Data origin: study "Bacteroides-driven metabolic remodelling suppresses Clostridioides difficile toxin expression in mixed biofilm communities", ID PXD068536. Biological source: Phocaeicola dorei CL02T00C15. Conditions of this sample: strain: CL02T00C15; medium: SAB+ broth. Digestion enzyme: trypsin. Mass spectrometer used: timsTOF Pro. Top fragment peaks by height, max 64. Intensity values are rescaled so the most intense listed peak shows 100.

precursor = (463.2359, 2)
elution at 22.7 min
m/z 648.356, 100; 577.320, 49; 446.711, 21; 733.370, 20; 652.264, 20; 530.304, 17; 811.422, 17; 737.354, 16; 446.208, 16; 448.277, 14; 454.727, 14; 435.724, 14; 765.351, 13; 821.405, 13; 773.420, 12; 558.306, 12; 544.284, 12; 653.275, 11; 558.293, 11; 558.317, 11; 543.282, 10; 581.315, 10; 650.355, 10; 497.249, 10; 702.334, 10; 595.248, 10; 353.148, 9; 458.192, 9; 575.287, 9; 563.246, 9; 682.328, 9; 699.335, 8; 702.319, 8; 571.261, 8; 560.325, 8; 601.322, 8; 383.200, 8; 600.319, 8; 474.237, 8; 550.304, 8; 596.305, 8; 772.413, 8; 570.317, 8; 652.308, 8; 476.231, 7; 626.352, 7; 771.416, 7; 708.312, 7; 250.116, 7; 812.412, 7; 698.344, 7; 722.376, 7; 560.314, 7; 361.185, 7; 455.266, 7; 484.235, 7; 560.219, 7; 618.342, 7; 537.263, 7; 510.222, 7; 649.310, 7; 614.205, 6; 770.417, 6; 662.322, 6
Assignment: NYAESTIK, probability 98%
PTMs: none
Chemical formula: C40H64N10O15
Cleavages seen: 4 of 7
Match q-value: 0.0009
Neutral mass: 924.457 Da
Residues the ladder does not order: S5-K8
Peak annotations:
m/z 648.356, 100 y6; 577.320, 49 y5; 446.711, 21 ?; 733.370, 20 ?; 652.264, 20 ?; 530.304, 17 ?; 811.422, 17 y7; 737.354, 16 ?; 446.208, 16 ?; 448.277, 14 y4; 454.727, 14 precursor-NH3²⁺; 435.724, 14 ?; 765.351, 13 ?; 821.405, 13 ?; 773.420, 12 ?; 558.306, 12 ?; 544.284, 12 ?; 653.275, 11 ?; 558.293, 11 ?; 558.317, 11 ?; 543.282, 10 ?; 581.315, 10 ?; 650.355, 10 ?; 497.249, 10 ?; 702.334, 10 ?; 595.248, 10 ?; 353.148, 9 ?; 458.192, 9 ?; 575.287, 9 ?; 563.246, 9 ?; 682.328, 9 ?; 699.335, 8 ?; 702.319, 8 ?; 571.261, 8 ?; 560.325, 8 ?; 601.322, 8 ?; 383.200, 8 ?; 600.319, 8 ?; 474.237, 8 ?; 550.304, 8 ?; 596.305, 8 ?; 772.413, 8 ?; 570.317, 8 ?; 652.308, 8 ?; 476.231, 7 ?; 626.352, 7 ?; 771.416, 7 ?; 708.312, 7 ?; 250.116, 7 a2; 812.412, 7 ?; 698.344, 7 ?; 722.376, 7 ?; 560.314, 7 ?; 361.185, 7 ?; 455.266, 7 ?; 484.235, 7 ?; 560.219, 7 ?; 618.342, 7 ?; 537.263, 7 ?; 510.222, 7 ?; 649.310, 7 ?; 614.205, 6 ?; 770.417, 6 ?; 662.322, 6 ?